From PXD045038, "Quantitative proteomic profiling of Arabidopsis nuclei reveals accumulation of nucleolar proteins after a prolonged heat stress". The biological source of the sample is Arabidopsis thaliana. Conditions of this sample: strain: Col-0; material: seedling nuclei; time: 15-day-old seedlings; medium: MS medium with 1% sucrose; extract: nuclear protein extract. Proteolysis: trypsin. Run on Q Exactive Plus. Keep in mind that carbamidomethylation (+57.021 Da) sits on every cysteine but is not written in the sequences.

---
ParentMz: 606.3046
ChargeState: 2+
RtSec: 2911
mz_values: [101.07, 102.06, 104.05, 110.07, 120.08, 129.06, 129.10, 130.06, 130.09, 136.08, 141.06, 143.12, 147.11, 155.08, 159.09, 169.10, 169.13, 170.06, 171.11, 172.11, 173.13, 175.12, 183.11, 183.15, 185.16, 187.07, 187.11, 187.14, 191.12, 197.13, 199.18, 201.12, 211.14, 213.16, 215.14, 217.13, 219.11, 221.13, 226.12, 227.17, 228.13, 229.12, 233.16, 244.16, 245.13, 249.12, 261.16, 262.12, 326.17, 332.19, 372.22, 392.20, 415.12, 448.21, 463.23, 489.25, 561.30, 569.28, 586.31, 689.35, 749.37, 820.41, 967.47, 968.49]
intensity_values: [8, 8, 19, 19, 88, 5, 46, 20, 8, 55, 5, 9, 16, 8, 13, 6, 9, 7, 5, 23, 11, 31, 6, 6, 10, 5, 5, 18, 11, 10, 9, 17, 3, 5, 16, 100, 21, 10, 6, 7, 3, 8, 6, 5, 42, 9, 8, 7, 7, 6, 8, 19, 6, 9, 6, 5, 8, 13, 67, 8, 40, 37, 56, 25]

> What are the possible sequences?
MLFAYPWQR
Probability: 0.99

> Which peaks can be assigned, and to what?
175.12,y1
489.25,y3
586.31,y4
749.37,y5
820.41,y6
967.47,y7
245.13,b2
392.20,b3
463.23,b4
569.28,y4-NH3
217.13,a2
191.12,internal-FA-CO
219.11,internal-FA
233.16,internal-LF-CO
261.16,internal-LF
332.19,internal-LFA
101.07,immonium Q
104.05,immonium M
120.08,immonium F
136.08,immonium Y
159.09,immonium W

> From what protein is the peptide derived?
Serine protease SPPA, chloroplastic (SPPA, Q9C9C0), residues 113 to 121.

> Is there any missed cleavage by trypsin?
Missed cleavages: none.

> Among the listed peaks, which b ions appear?
b2, b3 and b4.